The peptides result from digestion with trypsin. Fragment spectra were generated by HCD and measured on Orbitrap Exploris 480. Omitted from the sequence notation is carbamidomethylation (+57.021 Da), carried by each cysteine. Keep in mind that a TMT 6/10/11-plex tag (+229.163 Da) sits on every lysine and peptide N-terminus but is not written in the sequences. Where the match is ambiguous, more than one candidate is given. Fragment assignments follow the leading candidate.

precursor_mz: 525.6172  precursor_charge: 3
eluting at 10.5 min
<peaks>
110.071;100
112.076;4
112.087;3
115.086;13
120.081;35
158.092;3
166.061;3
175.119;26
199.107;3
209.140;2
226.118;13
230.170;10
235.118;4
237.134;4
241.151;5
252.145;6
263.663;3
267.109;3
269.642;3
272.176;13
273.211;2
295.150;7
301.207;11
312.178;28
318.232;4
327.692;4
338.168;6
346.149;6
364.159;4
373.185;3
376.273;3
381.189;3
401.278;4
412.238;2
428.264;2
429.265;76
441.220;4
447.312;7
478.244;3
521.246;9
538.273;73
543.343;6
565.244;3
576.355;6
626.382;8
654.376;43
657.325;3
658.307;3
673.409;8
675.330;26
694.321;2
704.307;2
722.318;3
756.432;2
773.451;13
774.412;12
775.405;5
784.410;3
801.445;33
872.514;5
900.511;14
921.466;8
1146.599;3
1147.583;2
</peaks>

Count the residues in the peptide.
The peptide has 11 residues.

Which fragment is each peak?
175.12 is y(1), 312.18 is y(2), 441.22 is y(3), 538.27 is y(4), 269.64 is y(4)^2, 675.33 is y(5), 338.17 is y(5)^2, 921.47 is y(7), 301.21 is b(1), 429.27 is b(2), 654.38 is b(4), 801.45 is b(5), 900.51 is b(6), 158.09 is y(1)-NH3, 295.15 is y(2)-NH3, 521.25 is y(4)-NH3, 657.33 is y(5)-H2O, 658.31 is y(5)-NH3, 412.24 is b(2)-NH3, 273.21 is a(1), 626.38 is a(4), 773.45 is a(5), 872.51 is a(6), 209.14 is internal VH-CO, 226.12 is internal QP, 235.12 is internal HP, 237.13 is internal VH, 267.11 is internal EH, 346.15 is internal HPE-H2O, 364.16 is internal HPE, 373.19 is internal PQF, 110.07 is Imm-H, 112.09 is Imm-R-NH3, 120.08 is Imm-F, 230.17 is cleaved tag

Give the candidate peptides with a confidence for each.
AQPQFVHPEHR (99%)

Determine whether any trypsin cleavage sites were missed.
No site was missed.